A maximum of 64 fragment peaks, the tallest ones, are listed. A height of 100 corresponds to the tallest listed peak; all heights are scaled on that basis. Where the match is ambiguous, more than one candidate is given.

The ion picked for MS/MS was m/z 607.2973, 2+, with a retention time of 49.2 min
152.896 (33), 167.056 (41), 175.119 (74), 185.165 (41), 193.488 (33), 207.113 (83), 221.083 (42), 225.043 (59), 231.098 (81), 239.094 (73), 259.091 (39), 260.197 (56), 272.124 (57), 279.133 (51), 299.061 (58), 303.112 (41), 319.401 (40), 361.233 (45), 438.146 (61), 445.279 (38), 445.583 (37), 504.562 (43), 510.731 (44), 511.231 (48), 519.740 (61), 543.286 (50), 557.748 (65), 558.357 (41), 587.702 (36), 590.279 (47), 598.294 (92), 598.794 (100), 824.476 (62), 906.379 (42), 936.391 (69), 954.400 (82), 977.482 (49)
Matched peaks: 260.20 is y2 +LK | 445.28 is y4 +NA | 558.36 is y5 +L | 824.48 is y7 +EH | 259.09 is b2 +EE | 954.40 is b8 | 936.39 is b8-H2O | 231.10 is a2 | 598.29 is p-H2O^2 | 598.79 is p-NH3^2 | 511.23 is int(MEHL)
Best match: EEMEHLNALK (firm)
Chemical formula: C51H84N14O18S | Share of listed intensity explained: 35% | Cleavages seen: 5 of 9 | Measured neutral mass: 1212.580 Da

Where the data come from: Organism of origin: Aquifex aeolicus. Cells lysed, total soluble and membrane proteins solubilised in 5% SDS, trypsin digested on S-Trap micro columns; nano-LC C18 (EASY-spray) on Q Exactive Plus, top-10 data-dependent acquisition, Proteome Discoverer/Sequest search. Sample conditions: strain: VF5; material: cells; medium: SME mineral medium with thiosulfate under H2/CO2; time: late exponential phase; extract: total protein extract (5% SDS), S-Trap digestion. The proteins underwent trypsin digestion. Fragmentation | HCD.